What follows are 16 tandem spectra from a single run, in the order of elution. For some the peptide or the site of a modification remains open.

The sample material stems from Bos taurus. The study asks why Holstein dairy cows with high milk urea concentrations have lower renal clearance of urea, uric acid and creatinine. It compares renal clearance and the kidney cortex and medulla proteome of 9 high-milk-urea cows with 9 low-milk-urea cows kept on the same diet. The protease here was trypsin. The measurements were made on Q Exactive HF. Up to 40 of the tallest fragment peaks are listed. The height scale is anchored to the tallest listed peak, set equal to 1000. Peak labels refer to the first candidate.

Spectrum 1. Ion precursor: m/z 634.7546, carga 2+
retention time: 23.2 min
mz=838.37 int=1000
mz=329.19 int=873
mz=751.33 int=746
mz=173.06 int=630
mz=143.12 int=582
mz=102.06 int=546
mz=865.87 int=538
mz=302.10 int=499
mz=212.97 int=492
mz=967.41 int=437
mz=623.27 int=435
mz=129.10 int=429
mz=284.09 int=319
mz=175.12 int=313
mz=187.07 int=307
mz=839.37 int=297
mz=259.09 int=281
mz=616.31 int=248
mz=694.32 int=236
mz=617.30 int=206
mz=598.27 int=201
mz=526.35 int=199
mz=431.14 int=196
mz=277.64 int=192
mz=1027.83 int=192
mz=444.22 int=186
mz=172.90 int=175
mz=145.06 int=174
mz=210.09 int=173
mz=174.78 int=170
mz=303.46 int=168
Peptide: no peptide assigned

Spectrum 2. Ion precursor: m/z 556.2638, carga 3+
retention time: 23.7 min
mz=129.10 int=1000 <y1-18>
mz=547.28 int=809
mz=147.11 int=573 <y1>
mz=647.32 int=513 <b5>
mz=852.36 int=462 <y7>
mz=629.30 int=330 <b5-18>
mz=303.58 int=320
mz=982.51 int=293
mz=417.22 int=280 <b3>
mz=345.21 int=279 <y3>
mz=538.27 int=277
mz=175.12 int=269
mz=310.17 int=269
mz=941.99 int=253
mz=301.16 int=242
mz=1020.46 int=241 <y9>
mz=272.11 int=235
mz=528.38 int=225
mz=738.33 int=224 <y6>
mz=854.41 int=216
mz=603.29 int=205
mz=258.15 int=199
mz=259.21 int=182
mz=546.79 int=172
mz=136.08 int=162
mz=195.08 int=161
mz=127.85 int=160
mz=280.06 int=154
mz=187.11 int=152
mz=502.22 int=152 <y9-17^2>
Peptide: RLM(+15.99)ETPANEM(+31.99)TPTK (confidence 40%) or anything else (confidence 60%)

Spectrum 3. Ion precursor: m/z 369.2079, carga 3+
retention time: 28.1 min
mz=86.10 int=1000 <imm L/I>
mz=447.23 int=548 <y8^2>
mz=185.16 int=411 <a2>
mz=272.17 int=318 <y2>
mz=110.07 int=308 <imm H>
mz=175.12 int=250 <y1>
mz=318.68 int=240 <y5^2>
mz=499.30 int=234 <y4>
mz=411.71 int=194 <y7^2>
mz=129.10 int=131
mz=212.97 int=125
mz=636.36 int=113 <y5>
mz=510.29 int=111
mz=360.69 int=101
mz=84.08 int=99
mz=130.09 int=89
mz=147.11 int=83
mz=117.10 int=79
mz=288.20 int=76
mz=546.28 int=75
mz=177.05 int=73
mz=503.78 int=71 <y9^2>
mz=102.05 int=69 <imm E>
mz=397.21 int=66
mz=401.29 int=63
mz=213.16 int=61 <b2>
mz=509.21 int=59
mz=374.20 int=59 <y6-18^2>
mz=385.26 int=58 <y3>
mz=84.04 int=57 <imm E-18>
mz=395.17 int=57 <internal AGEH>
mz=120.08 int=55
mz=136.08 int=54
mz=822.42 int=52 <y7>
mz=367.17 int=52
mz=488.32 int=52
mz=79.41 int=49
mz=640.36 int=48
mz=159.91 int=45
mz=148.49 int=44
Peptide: VIAGEHNIPR (confidence 99%)

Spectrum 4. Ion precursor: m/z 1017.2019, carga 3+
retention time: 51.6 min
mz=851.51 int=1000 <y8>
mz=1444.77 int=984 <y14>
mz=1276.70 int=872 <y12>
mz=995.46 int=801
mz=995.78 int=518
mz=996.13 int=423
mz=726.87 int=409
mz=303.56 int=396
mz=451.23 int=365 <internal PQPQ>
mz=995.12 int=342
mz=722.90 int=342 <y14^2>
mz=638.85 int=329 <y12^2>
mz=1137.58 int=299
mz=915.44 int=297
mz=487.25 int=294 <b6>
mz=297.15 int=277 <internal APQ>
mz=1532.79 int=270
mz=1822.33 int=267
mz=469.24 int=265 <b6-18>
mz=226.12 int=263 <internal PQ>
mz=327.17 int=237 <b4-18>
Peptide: TTAAAAPQPQAQPAAAASPAPAQEPAIQAPVR via the M+1 peak (confidence 55%) or anything else (confidence 45%)

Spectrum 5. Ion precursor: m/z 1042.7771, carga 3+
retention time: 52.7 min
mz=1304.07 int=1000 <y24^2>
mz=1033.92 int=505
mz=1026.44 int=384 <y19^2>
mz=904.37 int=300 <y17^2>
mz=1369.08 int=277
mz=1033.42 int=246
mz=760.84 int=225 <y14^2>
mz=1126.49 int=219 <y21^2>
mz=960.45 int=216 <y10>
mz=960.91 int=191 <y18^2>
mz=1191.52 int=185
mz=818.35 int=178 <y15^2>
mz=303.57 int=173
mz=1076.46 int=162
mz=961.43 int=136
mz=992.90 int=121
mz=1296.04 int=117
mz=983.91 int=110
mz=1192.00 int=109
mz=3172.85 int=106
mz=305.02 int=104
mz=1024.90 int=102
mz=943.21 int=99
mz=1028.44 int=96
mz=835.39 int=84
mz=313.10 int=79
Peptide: GTGC(+71.04)EPEETVMIGDDC(+71.04)RDDVGGAQNAGMR via the M+1 peak (confidence 90%)

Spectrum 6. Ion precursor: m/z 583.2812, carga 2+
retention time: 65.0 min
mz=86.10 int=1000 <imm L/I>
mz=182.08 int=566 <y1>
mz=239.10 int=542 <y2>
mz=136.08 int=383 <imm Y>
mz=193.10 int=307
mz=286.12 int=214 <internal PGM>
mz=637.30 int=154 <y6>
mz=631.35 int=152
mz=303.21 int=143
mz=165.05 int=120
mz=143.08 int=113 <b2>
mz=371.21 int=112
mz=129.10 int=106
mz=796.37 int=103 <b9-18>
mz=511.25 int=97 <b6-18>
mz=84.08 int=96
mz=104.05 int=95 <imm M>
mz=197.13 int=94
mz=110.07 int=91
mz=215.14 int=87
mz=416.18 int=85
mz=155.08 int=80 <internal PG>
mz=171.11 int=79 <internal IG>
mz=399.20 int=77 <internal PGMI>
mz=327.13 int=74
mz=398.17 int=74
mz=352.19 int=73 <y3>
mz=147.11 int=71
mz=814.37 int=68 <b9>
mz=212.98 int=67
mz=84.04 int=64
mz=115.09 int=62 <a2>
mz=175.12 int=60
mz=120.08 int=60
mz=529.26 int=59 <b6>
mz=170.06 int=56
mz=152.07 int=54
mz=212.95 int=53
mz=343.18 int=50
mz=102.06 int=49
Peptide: AALDGTPGMIGY (confidence 85%) or anything else (confidence 15%)

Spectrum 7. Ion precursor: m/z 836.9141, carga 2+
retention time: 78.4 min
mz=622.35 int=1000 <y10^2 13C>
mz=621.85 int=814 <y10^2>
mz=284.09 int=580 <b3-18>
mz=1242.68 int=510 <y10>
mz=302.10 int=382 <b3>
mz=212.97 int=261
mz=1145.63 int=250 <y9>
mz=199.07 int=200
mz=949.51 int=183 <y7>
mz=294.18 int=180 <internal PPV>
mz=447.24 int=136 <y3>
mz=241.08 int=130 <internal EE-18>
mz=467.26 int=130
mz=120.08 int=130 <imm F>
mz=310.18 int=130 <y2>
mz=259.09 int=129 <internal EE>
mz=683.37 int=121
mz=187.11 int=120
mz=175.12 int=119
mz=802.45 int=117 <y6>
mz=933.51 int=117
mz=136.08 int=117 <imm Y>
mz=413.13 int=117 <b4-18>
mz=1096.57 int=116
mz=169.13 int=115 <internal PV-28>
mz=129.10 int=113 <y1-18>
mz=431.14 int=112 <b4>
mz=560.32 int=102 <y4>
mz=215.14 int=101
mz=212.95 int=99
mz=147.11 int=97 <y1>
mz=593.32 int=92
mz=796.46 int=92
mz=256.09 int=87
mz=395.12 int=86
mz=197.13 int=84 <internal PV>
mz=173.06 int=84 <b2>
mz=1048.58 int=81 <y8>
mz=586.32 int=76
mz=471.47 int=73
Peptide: (+27.99)-GSEEPPVFLEIHYK (confidence 75%) or GS(+27.99)EEPPVFLEIHYK (confidence 5%) or anything else (confidence 20%)
The doubt is over which residue is modified.

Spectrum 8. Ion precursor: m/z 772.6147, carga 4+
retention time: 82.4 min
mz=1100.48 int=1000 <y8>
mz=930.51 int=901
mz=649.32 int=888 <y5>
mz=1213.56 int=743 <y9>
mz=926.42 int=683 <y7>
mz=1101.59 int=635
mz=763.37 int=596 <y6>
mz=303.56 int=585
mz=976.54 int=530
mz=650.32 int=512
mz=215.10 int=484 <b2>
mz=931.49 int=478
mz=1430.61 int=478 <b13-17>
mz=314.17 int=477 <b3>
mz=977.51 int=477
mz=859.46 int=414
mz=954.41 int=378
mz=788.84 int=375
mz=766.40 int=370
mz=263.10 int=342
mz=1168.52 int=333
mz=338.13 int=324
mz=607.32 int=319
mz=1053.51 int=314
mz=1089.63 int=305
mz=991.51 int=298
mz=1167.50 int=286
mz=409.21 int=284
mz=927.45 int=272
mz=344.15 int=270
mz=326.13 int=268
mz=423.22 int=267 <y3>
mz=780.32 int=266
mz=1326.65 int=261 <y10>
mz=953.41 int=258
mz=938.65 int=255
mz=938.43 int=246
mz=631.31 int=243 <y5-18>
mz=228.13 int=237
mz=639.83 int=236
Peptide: VDVLENQTM(+15.99)DTANELAILC(+71.04)YNPEFEK via the M+1 peak (confidence 85%) or anything else (confidence 15%)

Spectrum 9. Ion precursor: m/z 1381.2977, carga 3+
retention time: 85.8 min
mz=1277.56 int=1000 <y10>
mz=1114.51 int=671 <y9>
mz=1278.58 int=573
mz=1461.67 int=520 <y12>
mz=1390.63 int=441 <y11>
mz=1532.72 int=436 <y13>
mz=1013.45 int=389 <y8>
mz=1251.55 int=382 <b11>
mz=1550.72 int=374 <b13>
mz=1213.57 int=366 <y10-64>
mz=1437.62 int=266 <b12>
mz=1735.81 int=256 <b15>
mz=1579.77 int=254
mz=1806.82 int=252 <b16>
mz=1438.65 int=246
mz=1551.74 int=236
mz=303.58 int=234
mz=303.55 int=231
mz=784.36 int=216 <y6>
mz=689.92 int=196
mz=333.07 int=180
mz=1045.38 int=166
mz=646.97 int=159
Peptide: TGSNLSYDIHYWIGQASSQDEQGAAAIYTTQM(+15.99)DDFLK via the M+1 peak (confidence 85%) or anything else (confidence 15%)

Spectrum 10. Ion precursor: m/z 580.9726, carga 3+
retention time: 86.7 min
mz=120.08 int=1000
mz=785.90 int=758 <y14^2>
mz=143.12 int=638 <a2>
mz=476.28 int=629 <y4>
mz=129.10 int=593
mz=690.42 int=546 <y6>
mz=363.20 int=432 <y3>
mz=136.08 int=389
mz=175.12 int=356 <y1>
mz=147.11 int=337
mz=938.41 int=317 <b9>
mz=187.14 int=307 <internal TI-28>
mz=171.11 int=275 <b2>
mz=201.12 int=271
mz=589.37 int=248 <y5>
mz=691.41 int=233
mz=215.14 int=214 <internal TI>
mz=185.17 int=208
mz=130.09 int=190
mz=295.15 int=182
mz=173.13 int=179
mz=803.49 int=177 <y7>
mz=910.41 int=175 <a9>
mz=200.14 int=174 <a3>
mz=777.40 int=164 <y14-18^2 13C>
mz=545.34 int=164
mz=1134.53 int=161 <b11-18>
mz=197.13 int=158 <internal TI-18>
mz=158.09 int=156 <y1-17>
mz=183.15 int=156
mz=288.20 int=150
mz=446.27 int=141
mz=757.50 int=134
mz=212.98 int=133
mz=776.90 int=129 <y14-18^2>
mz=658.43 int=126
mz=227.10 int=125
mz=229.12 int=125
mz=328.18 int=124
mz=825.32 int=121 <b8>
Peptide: GLGTDEETILTLLTSR, carrying a sodium ion in place of a proton (+21.982 Da) at an undetermined site (confidence 90%)

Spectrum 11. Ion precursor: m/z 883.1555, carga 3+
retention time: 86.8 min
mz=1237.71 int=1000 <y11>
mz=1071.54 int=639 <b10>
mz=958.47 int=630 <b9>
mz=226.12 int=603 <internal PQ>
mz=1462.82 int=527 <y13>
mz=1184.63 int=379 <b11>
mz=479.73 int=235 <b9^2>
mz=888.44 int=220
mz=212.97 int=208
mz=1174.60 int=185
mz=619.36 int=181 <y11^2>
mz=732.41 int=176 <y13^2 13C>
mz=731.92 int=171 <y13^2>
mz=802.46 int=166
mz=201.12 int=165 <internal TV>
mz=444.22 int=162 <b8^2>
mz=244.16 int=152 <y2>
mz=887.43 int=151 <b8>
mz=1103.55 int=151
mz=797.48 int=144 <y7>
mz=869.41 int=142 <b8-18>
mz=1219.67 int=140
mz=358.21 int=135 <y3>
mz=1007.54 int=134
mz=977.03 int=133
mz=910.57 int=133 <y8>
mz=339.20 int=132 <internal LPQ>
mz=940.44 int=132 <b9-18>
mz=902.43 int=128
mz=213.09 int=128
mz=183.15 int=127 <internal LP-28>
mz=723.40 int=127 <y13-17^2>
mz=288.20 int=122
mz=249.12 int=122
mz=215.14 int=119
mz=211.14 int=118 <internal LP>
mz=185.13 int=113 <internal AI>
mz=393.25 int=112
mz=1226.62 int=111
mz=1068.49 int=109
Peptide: IHTSTM(+15.99)TVAILPQPTEINLVINPK via the M+1 peak (confidence 85%) or anything else (confidence 15%)

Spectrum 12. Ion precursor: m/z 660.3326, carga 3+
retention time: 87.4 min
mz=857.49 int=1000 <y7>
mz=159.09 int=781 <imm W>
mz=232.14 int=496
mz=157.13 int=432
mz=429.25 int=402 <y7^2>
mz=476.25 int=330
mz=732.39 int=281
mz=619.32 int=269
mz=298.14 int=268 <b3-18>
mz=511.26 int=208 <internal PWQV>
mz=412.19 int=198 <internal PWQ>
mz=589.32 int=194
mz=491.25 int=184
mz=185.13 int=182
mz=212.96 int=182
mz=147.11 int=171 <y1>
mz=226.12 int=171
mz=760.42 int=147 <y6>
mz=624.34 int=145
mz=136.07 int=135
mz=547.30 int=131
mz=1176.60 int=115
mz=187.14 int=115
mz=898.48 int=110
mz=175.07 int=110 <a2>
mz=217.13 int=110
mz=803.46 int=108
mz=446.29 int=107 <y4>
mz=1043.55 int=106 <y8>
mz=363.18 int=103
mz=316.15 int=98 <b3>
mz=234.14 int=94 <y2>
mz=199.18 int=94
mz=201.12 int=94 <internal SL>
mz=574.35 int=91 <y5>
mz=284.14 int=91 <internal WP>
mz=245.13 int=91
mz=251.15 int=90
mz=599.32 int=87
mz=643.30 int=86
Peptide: N(+0.98)SLFGSVETWPWQVLSK (confidence 95%)

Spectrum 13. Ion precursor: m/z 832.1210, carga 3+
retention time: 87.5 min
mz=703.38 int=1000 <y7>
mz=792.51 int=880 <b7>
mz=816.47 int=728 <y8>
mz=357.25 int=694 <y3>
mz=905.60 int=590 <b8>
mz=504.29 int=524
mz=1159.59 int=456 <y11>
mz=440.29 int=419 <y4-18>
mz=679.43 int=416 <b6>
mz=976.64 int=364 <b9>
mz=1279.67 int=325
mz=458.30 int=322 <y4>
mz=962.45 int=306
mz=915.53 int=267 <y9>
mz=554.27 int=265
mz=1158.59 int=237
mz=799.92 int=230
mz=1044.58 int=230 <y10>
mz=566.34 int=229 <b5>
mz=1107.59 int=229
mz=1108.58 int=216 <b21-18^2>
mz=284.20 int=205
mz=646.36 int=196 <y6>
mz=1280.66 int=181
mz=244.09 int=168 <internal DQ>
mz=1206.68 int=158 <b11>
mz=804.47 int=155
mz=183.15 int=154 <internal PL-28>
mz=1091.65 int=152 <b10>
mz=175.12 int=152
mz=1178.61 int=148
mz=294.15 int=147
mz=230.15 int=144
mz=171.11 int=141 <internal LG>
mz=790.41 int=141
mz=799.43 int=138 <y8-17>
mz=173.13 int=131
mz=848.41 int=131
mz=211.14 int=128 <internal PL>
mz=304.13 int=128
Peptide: RPNVVLLLADDQDEVLGGMTPLK via the M+1 peak (confidence 98%)

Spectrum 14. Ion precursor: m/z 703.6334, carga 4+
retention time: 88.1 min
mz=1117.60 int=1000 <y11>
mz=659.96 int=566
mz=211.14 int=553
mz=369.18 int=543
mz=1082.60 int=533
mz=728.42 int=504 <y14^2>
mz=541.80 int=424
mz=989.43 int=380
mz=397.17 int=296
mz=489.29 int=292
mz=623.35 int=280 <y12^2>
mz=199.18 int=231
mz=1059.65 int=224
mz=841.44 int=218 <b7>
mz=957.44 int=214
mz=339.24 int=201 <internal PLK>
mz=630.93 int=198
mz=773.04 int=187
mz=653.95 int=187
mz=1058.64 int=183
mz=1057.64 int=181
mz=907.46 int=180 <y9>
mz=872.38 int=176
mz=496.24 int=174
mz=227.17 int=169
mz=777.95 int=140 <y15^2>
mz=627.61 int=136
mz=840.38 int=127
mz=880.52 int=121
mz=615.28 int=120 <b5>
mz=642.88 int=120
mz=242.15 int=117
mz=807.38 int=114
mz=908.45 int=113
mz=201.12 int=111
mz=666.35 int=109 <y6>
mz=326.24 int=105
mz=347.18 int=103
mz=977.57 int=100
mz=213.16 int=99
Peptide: IGEWELIQESAVPLKPLSGPGYTGIR via the M+1 peak (confidence 90%)

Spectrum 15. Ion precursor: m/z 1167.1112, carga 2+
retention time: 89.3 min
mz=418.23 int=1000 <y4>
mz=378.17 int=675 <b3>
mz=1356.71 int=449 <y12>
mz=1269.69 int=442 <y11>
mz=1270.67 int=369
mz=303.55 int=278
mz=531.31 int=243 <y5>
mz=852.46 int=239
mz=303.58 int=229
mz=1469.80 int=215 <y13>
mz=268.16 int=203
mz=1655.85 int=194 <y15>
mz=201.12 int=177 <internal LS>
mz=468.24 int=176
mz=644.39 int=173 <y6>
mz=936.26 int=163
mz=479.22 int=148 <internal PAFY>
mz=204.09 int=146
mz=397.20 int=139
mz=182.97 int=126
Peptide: VYDLSVDALSPAFYFLLPSSK via the M+1 peak (confidence 90%)

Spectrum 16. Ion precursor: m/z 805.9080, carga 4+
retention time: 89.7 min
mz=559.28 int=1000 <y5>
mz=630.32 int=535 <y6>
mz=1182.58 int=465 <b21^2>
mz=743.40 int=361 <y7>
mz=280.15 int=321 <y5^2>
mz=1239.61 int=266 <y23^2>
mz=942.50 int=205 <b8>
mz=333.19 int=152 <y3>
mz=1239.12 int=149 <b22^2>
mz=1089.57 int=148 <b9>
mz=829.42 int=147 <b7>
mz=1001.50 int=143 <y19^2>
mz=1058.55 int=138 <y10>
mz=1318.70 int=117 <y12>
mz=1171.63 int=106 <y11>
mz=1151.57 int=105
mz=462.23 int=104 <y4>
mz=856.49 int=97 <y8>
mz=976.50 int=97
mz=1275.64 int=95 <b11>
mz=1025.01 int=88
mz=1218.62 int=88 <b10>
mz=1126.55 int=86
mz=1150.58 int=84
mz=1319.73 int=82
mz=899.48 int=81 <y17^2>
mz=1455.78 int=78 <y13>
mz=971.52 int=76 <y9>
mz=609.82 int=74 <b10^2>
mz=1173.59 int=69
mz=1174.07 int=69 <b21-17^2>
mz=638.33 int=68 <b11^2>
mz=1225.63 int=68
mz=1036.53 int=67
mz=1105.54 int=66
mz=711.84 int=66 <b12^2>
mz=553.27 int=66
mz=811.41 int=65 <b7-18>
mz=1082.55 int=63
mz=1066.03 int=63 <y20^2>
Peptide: IPDRPYSLFEGM(+15.99)AGTIHFLSDILAPEASR via the M+1 peak (confidence 99%)